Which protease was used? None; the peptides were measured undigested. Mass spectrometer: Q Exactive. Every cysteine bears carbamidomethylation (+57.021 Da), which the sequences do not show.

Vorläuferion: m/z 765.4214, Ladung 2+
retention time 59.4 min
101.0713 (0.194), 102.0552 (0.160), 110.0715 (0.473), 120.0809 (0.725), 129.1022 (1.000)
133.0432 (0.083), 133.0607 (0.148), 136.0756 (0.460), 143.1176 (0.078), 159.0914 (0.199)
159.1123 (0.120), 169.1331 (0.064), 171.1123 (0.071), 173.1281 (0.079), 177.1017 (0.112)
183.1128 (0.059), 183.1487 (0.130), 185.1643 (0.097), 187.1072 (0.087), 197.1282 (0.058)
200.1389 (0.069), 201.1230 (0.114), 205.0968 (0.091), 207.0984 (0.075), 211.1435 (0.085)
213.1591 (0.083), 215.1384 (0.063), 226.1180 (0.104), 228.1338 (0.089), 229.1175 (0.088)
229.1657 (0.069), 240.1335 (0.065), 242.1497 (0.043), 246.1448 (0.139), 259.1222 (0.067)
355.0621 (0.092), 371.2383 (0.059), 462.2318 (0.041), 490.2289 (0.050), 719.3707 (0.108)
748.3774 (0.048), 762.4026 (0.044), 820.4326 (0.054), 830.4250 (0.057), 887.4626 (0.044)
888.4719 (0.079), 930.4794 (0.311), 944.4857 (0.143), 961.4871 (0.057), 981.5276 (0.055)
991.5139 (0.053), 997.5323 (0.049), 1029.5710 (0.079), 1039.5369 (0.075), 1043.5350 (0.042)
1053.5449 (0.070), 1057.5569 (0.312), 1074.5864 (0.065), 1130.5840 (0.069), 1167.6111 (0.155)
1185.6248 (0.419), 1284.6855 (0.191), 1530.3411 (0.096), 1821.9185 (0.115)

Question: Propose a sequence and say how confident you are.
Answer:
* GFGDLKTPAGLQVLN [0.99]

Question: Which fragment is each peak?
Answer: [(133.0607, "y1"), (246.1448, "y2"), (205.0968, "b2"), (490.2289, "b5"), (719.3707, "b7"), (887.4626, "b9"), (944.4857, "b10"), (1057.5569, "b11"), (1185.6248, "b12"), (1284.6855, "b13"), (228.1338, "y2-H2O"), (229.1175, "y2-NH3"), (1167.6111, "b12-H2O"), (177.1017, "a2"), (462.2318, "a5"), (1029.5710, "a11"), (226.1180, "internal-PAG"), (242.1497, "internal-AGL"), (101.0713, "immonium Q"), (120.0809, "immonium F")]